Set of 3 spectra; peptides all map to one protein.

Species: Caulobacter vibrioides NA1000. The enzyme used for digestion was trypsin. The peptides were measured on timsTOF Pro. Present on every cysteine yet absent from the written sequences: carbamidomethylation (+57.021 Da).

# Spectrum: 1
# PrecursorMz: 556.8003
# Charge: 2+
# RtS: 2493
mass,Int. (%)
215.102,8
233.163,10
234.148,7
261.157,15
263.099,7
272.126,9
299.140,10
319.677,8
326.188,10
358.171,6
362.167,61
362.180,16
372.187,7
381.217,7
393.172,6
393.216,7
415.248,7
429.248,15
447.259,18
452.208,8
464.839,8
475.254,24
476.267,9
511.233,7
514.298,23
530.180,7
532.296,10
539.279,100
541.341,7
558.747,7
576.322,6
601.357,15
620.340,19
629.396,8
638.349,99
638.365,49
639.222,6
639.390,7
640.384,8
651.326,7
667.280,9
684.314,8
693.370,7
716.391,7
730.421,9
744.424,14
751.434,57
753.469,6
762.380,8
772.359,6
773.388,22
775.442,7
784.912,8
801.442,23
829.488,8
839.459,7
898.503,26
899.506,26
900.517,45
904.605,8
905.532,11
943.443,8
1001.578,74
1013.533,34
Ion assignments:
| m/z | ion |
|---|---|
| 215.102 | b_2 |
| 233.163 | int FI-CO |
| 234.148 | y_2 |
| 261.157 | int FI |
| 319.677 | y_6++ |
| 362.167 | b_3 |
| 381.217 | y_3 |
| 447.259 | a_4 |
| 475.254 | b_4 |
| 539.279 | y_5 |
| 620.340 | y_6-H2O |
| 638.349 | y_6 |
| 751.434 | y_7 |
| 898.503 | y_8 |
| 899.506 | y_8 isotope |
| 1013.533 | y_9 |
Proposed peptide: VDFIVGTFSK
Match confidence: very strong, 99%

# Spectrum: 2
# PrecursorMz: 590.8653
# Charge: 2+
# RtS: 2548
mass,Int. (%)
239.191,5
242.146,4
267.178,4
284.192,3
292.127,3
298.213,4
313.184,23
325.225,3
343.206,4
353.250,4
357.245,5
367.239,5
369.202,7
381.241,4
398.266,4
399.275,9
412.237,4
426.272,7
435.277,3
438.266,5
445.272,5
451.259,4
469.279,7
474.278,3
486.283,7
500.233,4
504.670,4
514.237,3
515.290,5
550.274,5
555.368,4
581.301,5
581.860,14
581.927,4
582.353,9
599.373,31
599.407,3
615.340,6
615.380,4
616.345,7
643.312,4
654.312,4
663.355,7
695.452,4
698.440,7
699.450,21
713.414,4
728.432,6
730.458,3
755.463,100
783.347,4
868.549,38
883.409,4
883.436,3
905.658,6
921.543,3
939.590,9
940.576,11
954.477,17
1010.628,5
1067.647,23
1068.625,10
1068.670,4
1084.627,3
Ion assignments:
| m/z | ion |
|---|---|
| 242.146 | b_3 |
| 313.184 | b_4 |
| 357.245 | y_3 |
| 426.272 | b_5 |
| 486.283 | y_4 |
| 581.860 | precursor-H2O++ |
| 582.353 | b_7 |
| 599.373 | y_5 |
| 695.452 | b_8 |
| 698.440 | y_6 |
| 755.463 | y_7 |
| 868.549 | y_8 |
| 921.543 | b_10 |
| 939.590 | y_9 |
| 1010.628 | y_10 |
| 1067.647 | y_11 |
Proposed peptide: IGAALGVIEPLK
Match confidence: very strong, 99%

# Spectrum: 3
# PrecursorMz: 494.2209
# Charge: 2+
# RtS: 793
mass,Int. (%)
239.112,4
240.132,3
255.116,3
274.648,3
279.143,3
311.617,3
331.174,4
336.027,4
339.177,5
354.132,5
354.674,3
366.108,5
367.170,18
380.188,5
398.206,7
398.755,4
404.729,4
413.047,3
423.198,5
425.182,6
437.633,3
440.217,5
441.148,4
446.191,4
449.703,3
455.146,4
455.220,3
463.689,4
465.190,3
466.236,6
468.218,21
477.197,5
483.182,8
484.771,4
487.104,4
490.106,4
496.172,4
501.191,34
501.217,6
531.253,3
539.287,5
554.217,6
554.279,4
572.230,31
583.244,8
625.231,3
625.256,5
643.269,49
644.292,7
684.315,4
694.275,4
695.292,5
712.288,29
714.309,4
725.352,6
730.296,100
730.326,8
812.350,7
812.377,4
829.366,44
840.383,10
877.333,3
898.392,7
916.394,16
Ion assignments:
| m/z | ion |
|---|---|
| 239.112 | int HT |
| 240.132 | b_3-H2O |
| 367.170 | int SAAH |
| 398.206 | b_5-H2O |
| 449.703 | y_9-H2O++ |
| 483.182 | y_4-H2O |
| 501.191 | y_4 |
| 554.217 | y_5-H2O |
| 572.230 | y_5 |
| 625.256 | y_6-H2O |
| 643.269 | y_6 |
| 712.288 | y_7-H2O |
| 725.352 | b_8 |
| 730.296 | y_7 |
| 829.366 | y_8 |
| 840.383 | b_9 |
| 898.392 | y_9-H2O |
| 916.394 | y_9 |
Proposed peptide: ASVSAAHTDE
Match confidence: very strong, 99%

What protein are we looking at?
Serine palmitoyltransferase (spt, A0A0H3C7E9).

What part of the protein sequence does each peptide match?
VDFIVGTFSK (235-244), ASVSAAHTDE (368-377), IGAALGVIEPLK (389-400).

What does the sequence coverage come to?
Covered: 32 of 404 residues = 8%.